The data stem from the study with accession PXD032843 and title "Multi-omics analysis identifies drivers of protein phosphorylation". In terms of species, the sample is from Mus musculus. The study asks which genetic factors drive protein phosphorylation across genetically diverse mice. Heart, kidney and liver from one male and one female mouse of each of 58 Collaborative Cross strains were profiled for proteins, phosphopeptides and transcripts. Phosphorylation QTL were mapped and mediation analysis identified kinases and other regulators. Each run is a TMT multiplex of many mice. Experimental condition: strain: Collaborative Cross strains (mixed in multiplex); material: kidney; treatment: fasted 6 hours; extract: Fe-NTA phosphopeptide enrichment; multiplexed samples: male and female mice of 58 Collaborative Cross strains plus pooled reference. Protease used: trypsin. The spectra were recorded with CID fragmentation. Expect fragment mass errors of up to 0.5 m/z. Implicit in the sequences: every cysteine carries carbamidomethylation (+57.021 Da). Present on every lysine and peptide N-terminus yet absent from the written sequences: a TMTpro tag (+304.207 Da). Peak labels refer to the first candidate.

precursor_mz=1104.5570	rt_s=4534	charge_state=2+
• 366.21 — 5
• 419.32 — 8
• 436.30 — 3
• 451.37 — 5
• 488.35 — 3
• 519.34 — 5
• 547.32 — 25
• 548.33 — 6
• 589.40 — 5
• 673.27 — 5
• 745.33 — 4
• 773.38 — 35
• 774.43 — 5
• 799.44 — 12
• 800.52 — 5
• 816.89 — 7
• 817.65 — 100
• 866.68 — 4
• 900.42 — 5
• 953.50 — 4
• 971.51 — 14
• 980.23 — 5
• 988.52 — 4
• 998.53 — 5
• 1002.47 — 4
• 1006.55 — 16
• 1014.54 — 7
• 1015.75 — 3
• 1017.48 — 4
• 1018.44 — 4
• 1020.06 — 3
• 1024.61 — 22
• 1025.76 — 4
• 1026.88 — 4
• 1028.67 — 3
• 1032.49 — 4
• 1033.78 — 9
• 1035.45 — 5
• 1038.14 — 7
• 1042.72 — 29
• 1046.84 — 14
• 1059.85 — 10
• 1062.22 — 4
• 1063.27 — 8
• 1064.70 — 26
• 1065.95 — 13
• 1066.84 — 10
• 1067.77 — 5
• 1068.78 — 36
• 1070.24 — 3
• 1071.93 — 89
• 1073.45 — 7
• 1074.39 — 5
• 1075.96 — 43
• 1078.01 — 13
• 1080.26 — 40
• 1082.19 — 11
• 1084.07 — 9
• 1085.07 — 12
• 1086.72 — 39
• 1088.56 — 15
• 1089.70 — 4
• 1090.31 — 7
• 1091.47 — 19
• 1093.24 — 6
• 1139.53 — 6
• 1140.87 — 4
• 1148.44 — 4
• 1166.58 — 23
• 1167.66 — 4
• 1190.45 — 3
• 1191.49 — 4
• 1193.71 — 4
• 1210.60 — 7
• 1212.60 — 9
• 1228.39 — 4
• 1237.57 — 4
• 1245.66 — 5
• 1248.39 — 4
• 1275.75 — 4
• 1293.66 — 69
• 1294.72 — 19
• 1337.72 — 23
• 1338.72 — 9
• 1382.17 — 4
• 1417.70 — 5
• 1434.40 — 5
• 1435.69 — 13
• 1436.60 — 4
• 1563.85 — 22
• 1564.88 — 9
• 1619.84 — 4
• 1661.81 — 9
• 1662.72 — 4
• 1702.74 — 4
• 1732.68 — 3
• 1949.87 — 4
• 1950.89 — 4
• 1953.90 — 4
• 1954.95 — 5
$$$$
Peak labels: 488.35 is y4 | 589.40 is y5 | 817.65 is y7 | 998.53 is y8 | 1166.58 is y10 | 1237.57 is y11 | 1435.69 is y13 | 1661.81 is y15 | 419.32 is b1 | 547.32 is b2 | 773.38 is b4 | 1042.72 is b7 | 1210.60 is b9 | 1619.84 is b12 | 799.44 is y7-H2O | 900.42 is y8-H3PO4 | 1068.78 is y10-H3PO4 | 1337.72 is y13-H3PO4 | 1417.70 is y13-H2O | 1563.85 is y15-H3PO4 | 953.50 is b6-H2O | 1024.61 is b7-H2O | 1193.71 is b9-NH3 | 1293.66 is b10-H3PO4 | 1702.74 is b13-H2O | 519.34 is a2 | 745.33 is a4 | 1014.54 is a7 | 971.51 is b6 or y9-H3PO4 | 548.33 is b2 13C | 774.43 is b4 13C | 1025.76 is b7-H2O 13C | 1167.66 is y10 13C | 1294.72 is b10-H3PO4 13C | 1436.60 is y13 13C | 1662.72 is y15 13C
Putative peptide: NQPEPTAPAT(+79.97)PMTSLLR - 0.99
Modifications: phosphorylation on T10
Monoisotopic mass: 2207.0982 Da
Bonds covered: 9 of 16
Protein: Sodium- and chloride-dependent GABA transporter 2 (Slc6a13, P31649)
Organism: Mus musculus
Neutral mass: 2207.099 Da
Residues the ladder does not order: P3-E4, P5-T6, P8-A9, P11-M12, S14-R17